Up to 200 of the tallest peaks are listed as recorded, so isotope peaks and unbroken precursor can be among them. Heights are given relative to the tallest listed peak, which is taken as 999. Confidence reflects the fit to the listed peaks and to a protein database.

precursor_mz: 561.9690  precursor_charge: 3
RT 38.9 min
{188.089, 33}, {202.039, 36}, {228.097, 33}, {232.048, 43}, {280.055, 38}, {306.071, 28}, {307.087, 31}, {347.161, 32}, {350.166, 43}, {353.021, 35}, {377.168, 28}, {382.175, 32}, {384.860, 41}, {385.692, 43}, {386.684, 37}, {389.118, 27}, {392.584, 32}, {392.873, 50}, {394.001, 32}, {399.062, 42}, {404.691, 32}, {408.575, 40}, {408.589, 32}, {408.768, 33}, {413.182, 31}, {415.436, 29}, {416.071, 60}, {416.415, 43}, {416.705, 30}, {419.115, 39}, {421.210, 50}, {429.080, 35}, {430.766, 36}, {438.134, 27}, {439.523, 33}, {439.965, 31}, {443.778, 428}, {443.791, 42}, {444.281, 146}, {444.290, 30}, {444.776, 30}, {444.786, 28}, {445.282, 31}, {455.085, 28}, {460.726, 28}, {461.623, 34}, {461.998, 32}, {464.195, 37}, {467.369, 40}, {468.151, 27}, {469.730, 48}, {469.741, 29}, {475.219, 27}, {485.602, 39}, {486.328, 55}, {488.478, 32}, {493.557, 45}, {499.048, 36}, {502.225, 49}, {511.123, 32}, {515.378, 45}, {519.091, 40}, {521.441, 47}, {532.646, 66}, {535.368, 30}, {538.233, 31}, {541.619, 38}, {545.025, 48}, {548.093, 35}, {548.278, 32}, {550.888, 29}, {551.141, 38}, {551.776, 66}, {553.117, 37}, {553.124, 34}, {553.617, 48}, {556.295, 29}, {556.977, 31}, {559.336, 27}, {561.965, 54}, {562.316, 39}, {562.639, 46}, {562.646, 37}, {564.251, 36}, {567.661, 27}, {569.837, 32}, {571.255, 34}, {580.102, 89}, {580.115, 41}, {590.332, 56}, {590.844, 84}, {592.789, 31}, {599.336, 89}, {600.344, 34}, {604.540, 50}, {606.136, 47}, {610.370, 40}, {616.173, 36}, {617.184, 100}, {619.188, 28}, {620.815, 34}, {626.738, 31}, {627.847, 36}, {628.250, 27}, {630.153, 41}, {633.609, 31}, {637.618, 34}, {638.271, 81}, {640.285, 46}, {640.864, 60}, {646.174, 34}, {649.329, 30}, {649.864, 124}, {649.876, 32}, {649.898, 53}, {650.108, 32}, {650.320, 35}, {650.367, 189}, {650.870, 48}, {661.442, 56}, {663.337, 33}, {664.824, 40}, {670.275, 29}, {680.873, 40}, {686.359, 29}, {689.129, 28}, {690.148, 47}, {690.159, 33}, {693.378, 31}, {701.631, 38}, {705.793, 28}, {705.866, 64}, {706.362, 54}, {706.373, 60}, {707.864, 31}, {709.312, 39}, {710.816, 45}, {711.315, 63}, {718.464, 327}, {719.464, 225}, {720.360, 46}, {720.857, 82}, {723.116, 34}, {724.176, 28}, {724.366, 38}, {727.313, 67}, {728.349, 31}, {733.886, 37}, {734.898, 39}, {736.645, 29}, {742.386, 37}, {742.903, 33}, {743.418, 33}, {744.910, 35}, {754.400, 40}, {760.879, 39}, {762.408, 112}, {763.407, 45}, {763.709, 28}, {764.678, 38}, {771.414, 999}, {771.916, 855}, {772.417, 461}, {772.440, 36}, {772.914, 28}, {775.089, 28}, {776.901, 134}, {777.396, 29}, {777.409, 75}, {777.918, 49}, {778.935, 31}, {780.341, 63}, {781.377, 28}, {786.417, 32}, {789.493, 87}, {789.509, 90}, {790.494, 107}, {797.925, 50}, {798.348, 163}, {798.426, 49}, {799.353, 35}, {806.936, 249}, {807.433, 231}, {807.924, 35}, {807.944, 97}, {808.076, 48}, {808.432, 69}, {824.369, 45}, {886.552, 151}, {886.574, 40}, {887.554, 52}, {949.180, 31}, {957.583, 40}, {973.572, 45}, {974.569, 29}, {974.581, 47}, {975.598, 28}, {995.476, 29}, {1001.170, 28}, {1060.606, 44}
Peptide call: AAGWTHSSPAGFRLLL [very high, 99%]
Mods: none | Formula: C78H118N22O20 | Monoisotopic mass: 1682.8893 Da | Mass error: -2.4 ppm | Bond coverage: 13 of 15 | Protein's organism: Mus musculus | Measured neutral mass: 1682.885 Da
Marked peaks: 661.442 [y5], 718.464 [y6], 789.493 [y7], 886.552 [y8], 443.778 [y8^2], 973.572 [y9], 1060.606 [y10], 599.336 [y11^2], 649.864 [y12^2], 742.903 [y13^2], 771.414 [y14^2], 806.936 [y15^2], 711.315 [b7], 798.348 [b8], 720.360 [b14^2], 776.901 [b15^2], 590.332 [y11-H2O^2], 640.864 [y12-H2O^2], 733.886 [y13-H2O^2], 762.408 [y14-H2O^2], 797.925 [y15-H2O^2], 347.161 [b7-H2O^2], 780.341 [b8-H2O], 556.295 [precursor-NH3^3], 561.965 [precursor^3], 444.281 [y8^2 iso1], 444.786 [y8^2 iso2], 719.464 [y6 iso1], 771.916 [y14^2 iso1], 772.417 [y14^2 iso2], 772.914 [y14^2 iso3], 777.396 [b15^2 iso1], 777.409 [b15^2 iso1], 798.426 [y15-H2O^2 iso1], 799.353 [b8 iso1], 807.433 [y15^2 iso1], 887.554 [y8 iso1], 974.569 [y9 iso1], 974.581 [y9 iso1]

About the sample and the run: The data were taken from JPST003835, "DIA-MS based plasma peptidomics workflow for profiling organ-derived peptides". This one is from Mus musculus. The peptides were not produced by a protease digestion step. Analysis was carried out on timsTOF HT.